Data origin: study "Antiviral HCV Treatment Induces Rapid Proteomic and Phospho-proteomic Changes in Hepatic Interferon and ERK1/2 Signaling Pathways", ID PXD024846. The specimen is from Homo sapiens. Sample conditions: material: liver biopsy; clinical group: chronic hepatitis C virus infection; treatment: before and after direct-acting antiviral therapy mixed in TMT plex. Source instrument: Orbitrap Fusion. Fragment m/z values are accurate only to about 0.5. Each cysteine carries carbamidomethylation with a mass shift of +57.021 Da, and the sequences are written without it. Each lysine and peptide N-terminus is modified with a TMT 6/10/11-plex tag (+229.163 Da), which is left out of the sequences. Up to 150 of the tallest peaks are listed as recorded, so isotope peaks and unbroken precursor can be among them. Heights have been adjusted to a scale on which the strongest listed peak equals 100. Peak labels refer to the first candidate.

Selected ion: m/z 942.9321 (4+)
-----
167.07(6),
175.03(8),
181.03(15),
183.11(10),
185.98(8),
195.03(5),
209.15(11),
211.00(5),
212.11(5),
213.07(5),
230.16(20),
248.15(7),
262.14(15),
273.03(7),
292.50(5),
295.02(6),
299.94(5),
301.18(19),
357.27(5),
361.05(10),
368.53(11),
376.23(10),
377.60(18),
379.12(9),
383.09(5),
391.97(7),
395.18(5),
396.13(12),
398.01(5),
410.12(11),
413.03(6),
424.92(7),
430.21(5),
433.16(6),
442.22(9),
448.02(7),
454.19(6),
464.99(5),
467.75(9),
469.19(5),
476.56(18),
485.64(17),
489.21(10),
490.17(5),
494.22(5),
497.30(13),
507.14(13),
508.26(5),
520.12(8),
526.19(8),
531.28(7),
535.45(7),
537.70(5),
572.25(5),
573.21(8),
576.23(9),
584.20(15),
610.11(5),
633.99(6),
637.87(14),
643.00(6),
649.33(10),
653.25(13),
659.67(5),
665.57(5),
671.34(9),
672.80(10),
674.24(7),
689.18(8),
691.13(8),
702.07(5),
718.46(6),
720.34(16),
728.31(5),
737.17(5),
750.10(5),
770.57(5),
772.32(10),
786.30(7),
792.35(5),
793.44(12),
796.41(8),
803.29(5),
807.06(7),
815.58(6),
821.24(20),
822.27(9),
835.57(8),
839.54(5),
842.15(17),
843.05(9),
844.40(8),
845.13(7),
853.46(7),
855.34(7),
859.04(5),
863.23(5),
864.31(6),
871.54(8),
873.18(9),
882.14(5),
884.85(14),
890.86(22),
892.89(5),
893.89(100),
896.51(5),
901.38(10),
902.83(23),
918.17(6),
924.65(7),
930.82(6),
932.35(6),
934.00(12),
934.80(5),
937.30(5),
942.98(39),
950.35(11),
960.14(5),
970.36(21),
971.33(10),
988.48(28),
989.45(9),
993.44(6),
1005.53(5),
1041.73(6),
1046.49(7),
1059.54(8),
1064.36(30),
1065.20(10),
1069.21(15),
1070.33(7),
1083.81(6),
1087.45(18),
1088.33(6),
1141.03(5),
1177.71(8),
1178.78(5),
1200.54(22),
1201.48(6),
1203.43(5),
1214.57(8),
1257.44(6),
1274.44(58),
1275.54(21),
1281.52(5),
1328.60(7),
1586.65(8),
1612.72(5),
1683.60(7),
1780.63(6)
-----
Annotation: 175.03 (y1 +R), 262.14 (y2 +S), 520.12 (y4 +EE), 649.33 (y5 +E), 720.34 (y6 +A), 821.24 (y7 +T), 950.35 (y8 +E), 1064.36 (y9 +N), 1274.44 (y11 +PL), 637.87 (y11 2+), 1586.65 (y14 +PSQ), 1683.60 (y15 +P), 1780.63 (y16 +P), 890.86 (y16 2+), 301.18 (b1 +A), 497.30 (b3 +PV), 584.20 (b4 +S), 671.34 (b5 +S), 772.32 (b6 +T), 901.38 (b7 +E), 988.48 (b8 +S), 1087.45 (b9 +V), 1200.54 (b10 +I), 1328.60 (b11 +Q), 803.29 (y7-H2O), 653.25 (b5-H2O), 970.36 (b8-H2O), 1612.72 (b14-H3PO4), 273.03 (a1), 469.19 (a3), 1177.71 (y20 2+ or y10), 822.27 (y7 isotope), 971.33 (b8-H2O isotope), 989.45 (b8 isotope), 1065.20 (y9 isotope), 1088.33 (b9 isotope), 1201.48 (b10 isotope), 1275.54 (y11 isotope)
Best candidate: APVSSTESVIQSNT(+79.97)PT(+79.97)PPPSQPLNETAEEESR
Confidence in the match: 55%
Also possible: APVSSTESVIQS(+79.97)NTPT(+79.97)PPPSQPLNETAEEESR 25%; APVSSTESVIQS(+79.97)NT(+79.97)PTPPPSQPLNETAEEESR 15%
Protein match: Echinoderm microtubule-associated protein-like 4 (EML4, Q9HC35) | Residues: 884-915 | Protein's organism: Homo sapiens | Measured neutral mass: 3767.699 Da